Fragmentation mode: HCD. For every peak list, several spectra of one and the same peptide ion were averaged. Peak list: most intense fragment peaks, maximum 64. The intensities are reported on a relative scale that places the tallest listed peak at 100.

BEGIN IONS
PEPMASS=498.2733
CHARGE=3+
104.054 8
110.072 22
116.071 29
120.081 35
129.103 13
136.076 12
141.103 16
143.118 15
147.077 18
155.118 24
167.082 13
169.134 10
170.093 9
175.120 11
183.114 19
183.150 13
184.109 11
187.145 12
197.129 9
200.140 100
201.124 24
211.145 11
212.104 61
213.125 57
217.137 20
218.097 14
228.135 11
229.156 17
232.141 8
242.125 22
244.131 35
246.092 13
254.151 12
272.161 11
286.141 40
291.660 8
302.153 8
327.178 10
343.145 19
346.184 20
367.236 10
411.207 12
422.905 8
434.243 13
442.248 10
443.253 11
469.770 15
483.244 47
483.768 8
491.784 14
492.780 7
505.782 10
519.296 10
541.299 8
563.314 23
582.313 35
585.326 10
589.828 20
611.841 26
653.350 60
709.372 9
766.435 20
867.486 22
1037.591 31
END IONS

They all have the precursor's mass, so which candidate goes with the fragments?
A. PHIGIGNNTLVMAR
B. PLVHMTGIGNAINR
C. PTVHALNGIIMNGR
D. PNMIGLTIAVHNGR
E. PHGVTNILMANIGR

PNMIGLTIAVHNGR, listed as D. Matches (b and y ions) = 1 for A, 2 for B, 3 for C, 16 for D and 2 for E.

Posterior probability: 99%
Assigned peaks:
212.104  b2
653.350  y6
483.244  y4
582.313  y5
1037.591  y10
110.072  H immonium
867.486  y8
242.125  y4^2
766.435  y7
346.184  y3
343.145  b3
434.243  y8^2
254.151  int(GLT-18)
184.109  a2
175.120  y1
272.161  int(GLT)
519.296  y10^2
327.178  y6^2
709.372  b7-18
302.153  int(MIG)
232.141  y2
104.054  M immonium
291.660  y5^2